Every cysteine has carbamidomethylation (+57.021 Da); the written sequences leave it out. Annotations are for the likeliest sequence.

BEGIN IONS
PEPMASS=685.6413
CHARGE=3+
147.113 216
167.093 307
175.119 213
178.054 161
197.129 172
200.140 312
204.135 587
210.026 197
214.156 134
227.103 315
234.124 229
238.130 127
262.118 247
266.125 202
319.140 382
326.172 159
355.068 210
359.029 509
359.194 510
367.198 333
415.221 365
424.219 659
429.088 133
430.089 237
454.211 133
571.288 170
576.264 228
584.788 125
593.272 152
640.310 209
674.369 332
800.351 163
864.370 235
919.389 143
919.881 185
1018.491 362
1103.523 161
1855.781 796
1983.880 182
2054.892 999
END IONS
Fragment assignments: 175.12 (y1) | 864.37 (y14++) | 1855.78 (y15) | 1983.88 (y16) | 200.14 (b2) | 919.39 (y15-H2O++) | 919.88 (y15-NH3++)
First choice: AKQEEKEEEEEEEAVAR and a sodium ion in place of a proton (+21.982 Da), position not fixed by the fragments (uncertain, 40%)
Precursor neutral mass: 2053.902 Da

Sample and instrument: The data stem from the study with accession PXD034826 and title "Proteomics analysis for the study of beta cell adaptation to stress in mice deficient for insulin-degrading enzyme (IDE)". The sample derives from Mus musculus. Protease used: trypsin. Instrument for these spectra: timsTOF. The software merged each recognised isotope cluster into one peak at charge 1.